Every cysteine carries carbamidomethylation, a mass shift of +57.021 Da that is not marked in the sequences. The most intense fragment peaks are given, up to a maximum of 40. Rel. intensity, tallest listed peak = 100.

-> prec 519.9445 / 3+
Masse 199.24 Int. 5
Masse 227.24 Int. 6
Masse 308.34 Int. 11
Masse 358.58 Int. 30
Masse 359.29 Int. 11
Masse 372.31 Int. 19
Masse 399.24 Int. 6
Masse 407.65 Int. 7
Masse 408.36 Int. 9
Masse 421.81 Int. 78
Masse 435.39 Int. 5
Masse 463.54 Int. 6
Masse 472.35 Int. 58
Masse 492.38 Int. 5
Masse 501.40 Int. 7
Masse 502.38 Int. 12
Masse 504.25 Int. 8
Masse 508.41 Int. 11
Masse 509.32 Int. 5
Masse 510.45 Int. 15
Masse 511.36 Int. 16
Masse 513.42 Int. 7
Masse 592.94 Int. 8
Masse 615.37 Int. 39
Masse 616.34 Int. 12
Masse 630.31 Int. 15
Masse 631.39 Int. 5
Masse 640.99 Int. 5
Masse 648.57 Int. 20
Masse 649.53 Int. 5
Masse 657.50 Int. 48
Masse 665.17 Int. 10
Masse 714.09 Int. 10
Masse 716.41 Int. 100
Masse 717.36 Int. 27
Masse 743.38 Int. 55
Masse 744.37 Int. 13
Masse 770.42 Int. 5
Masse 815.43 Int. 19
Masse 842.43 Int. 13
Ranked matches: {"ILECNLVTPEELK": 0.90}
PTMs: only the fixed ones
Theoretical neutral mass: 1556.8120 Da
Backbone bonds with an ion: 5 of 12
Precursor neutral mass: 1556.812 Da
Residues whose order the peaks leave open: E3-N5, P9-K13
Explained peaks:
199.24 → a2
227.24 → b2
308.34 → y5^2+
358.58 → y6^2+
372.31 → b6^2+
399.24 → y7-18^2+
408.36 → y7^2+
421.81 → b7^2+
472.35 → b8^2+
592.94 → y10-18^2+
615.37 → y5
616.34 → y5 isotope
630.31 → b5
631.39 → b5 isotope
640.99 → b11-18^2+
657.50 → y11-18^2+
714.09 → y12-18^2+
716.41 → y6
717.36 → y6 isotope
743.38 → b6
744.37 → b6 isotope
815.43 → y7
842.43 → b7

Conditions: Species: Magallana gigas. Sample details: material: gill mitochondria; extract: phosphoprotein-enriched mitochondrial proteins. Digestion protease: trypsin. MS2 resolution: low (0.5 m/z tolerance).